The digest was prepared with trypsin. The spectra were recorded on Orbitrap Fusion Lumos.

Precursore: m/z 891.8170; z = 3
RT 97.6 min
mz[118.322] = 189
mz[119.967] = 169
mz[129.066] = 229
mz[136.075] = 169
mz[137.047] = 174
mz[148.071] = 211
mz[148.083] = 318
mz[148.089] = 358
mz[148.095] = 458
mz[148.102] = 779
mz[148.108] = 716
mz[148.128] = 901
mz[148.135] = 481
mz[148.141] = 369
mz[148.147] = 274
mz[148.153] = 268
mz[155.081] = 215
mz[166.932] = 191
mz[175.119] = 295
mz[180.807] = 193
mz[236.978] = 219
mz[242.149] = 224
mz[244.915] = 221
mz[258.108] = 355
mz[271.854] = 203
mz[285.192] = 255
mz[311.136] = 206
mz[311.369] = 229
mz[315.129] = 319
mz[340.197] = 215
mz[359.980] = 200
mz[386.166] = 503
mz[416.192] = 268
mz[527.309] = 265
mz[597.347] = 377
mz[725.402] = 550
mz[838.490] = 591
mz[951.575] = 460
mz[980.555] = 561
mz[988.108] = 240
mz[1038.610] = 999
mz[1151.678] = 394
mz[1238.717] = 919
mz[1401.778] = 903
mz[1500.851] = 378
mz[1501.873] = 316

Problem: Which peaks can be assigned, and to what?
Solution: b2 (129.066); imm. Y (136.075); y1 (175.119); internal QL (242.149); internal EQ (258.108); internal GEQ (315.129); b5 (386.166); y5 (597.347); y6 (725.402); y7 (838.490); y8 (951.575); y18^2+ (980.555); y9 (1038.610); y10 (1151.678); y11 (1238.717); y12 (1401.778); y13 (1500.851)

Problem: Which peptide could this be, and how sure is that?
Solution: GAAGEQLSFAAGLVYSLSLLQATLHR, 0.99

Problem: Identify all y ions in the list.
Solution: y1, y5, y6, y7, y8, y9, y10, y11, y12, y13 and y18.

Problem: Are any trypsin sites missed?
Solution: Zero missed sites.

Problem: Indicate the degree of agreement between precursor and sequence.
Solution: The deviation from the calculated m/z of 891.8168 is +0.2 ppm.